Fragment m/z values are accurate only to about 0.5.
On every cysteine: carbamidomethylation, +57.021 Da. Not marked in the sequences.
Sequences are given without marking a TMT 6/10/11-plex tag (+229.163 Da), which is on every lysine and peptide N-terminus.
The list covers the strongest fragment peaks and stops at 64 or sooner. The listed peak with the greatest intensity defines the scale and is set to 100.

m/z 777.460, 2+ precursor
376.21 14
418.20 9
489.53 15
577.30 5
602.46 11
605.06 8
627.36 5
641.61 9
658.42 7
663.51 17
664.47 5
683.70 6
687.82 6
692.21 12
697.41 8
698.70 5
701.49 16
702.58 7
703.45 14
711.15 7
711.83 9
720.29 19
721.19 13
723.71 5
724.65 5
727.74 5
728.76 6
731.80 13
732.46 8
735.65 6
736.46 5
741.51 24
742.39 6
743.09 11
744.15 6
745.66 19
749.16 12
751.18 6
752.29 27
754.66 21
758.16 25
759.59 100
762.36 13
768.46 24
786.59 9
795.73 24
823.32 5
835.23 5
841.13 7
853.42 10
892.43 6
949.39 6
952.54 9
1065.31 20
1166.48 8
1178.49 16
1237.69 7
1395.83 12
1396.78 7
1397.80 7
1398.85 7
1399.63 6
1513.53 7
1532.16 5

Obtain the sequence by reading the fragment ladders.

The neutral mass calculated from the precursor m/z 777.460 and charge 2+ is 1552.905 Da.

y ladder from the C-terminus, baseline water + proton = 19.018:
y1 376.21: +357.19 = K(+229.16)
y2 489.53: +113.32 = L/I
y3 602.46: +112.93 = L/I
y4 701.49: +99.03 = V
y ion 1166.48: +464.99 = a stretch that the mass alone does not identify
y ion 1237.69: +71.21 = A
Taking the last y ion from MH+ leaves 316.22 = S with the terminal +229.16

b series, read from the N-terminus, beginning at a proton (1.007):
b ion 605.06: +604.05 = a stretch that the mass alone does not identify
b ion 752.29: +147.23 = F
b ion 853.42: +101.13 = T
b ion 952.54: +99.12 = V
b ion 1065.31: +112.77 = L/I
b ion 1178.49: +113.18 = L/I
Subtract the last b ion from the whole peptide (MH+, less water): 357.41 = K(+229.16)

Joining the ladders at b 605.06 and y 1166.48: 216.62 = tentatively C(+57.02) + G, order unknown

The steps fix SA<216.62>FTVLLK, where a mass stands for residues that they leave open. Each L may be isoleucine.

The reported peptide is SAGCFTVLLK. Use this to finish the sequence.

216.62 = GC[Carbamidomethyl] (calculated 217.052)
Calculated mass 1552.905 Da; observed 1552.905 Da.

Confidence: 0.99
Annotated peaks: y1 at 376.21, y2 at 489.53, a4 at 577.30, y3 at 602.46, b4 at 605.06, y4 at 701.49, y4 13C at 702.58, b5 at 752.29, p-18^2 at 768.46, b6-18 at 835.23, b6 at 853.42, b7 at 952.54, b8 at 1065.31, y8 at 1166.48, b9 at 1178.49, y9 at 1237.69